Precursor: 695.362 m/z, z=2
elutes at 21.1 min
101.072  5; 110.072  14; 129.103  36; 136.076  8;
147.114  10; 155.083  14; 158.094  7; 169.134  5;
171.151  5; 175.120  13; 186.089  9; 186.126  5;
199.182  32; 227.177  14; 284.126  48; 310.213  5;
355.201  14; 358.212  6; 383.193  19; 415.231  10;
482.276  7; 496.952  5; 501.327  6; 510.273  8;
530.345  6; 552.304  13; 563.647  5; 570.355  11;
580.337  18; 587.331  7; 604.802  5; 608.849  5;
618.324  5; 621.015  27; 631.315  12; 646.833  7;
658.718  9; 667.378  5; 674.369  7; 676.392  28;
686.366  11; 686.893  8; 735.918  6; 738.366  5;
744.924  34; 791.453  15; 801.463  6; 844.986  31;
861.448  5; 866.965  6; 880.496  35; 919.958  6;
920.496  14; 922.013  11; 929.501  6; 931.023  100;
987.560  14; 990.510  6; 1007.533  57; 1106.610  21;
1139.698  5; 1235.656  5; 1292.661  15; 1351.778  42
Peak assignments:
1007.533,y8+
284.126,b3+
129.103,y1-H2O+
1106.610,y9+
383.193,b4+
791.453,y6+
1292.661,y11+
355.201,a4+
920.496,y7+
155.083,b2+
686.366,precursor-H2O++
147.114,y1+
646.833,y11++
990.510,y8-NH3+
530.345,y4+
1235.656,y10+
618.324,y10++
Sequences that fit:
- PGEVSENFNIRK (prob. 0.99)
Chemical formula: C60H96N18O20
Theoretical neutral mass: 1388.7048 Da
Cleavages seen: 8 of 11
Protein match: 4Fe-4S ferredoxin-type, iron-sulphur binding domain protein (DEACI_0458, A0A8S0W6G6)
Residues: 42-53
Taxon: Acididesulfobacillus acetoxydans
Measured neutral mass: 1388.709 Da
Peptide ends: one end was not made by the enzyme

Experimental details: Taxonomy: Acididesulfobacillus acetoxydans. Sample conditions: strain: DSM 29876; material: cells; medium: anoxic basal medium with glycerol and yeast extract; time: mid-exponential phase; treatment: sulfate as electron acceptor (20 mM sulfate). Proteolysis was carried out with trypsin. Instrument = Orbitrap Exploris 480; fragmentation = HCD.